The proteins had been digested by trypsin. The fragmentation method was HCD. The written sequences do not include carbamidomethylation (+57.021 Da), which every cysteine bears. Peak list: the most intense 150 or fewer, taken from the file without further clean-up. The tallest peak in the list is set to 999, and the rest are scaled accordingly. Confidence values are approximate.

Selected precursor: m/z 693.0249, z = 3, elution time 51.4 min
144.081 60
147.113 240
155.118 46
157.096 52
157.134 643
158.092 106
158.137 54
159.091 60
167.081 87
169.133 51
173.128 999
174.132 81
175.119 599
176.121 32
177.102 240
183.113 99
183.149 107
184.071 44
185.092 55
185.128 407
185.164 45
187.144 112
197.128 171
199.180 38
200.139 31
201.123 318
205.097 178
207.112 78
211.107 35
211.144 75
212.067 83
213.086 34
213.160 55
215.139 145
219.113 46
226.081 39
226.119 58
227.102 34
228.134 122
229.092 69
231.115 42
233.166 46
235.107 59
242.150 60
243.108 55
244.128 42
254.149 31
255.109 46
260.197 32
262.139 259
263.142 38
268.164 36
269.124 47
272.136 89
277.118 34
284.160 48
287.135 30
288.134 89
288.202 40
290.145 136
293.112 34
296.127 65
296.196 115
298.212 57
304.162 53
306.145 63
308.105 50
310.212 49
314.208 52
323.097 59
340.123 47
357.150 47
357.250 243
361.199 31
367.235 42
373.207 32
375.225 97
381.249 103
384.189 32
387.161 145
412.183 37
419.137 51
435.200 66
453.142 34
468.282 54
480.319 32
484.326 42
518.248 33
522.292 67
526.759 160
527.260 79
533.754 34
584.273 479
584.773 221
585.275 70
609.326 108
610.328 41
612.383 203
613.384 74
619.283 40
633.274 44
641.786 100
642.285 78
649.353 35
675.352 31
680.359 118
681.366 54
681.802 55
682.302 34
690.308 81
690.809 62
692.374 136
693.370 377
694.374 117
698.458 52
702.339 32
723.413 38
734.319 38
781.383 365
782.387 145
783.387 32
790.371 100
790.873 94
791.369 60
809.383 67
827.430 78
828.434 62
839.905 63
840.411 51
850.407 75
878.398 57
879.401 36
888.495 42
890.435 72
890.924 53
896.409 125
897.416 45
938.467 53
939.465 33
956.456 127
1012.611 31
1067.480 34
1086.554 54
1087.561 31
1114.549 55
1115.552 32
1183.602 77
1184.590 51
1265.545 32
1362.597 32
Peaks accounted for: y1 +R at 175.119, y2 +E at 304.162, y7 at 896.409, y8++ +R at 526.759, y9++ +D at 584.273, y10++ +N[+0.9840] at 641.786, y11++ +P at 690.308, y13++ +LS at 790.371, y14++ +V at 839.905, y15++ +T at 890.435, b2 +AI at 185.128, b3 +L at 298.212, y1-NH3 at 158.092, y2-NH3 at 287.135, y7-H2O at 878.398, y8-NH3++ at 518.248, y10-NH3 at 1265.545, y10-NH3++ at 633.274, y11-NH3 at 1362.597, y11-NH3++ at 681.802, b4-H2O at 381.249, b5-H2O at 480.319, a2 at 157.134, int. LTV-H2O at 296.196, int. LTV at 314.208, int. N[+0.9840]DR at 387.161, a2 isotope at 158.137, y1 isotope at 176.121, y8++ isotope at 527.260, y9++ isotope at 584.773, y9++ 2nd isotope at 585.275, y10++ isotope at 642.285, y11-NH3++ isotope at 682.302, y11++ isotope at 690.809, y13++ isotope at 790.873, y13++ 2nd isotope at 791.369, y14++ isotope at 840.411, y7-H2O isotope at 879.401, y7 isotope at 897.416
Likeliest peptide: AILTVLSPN[+0.9840]DRNSYDLER (99%)
Modifications: deamidation on N9 | Formula: C89H145N25O32 | Matched intensity: 33% | Neutral mass: 2076.053 Da | Stretches of unproven order: A1-I2, L6-S7, N12-L16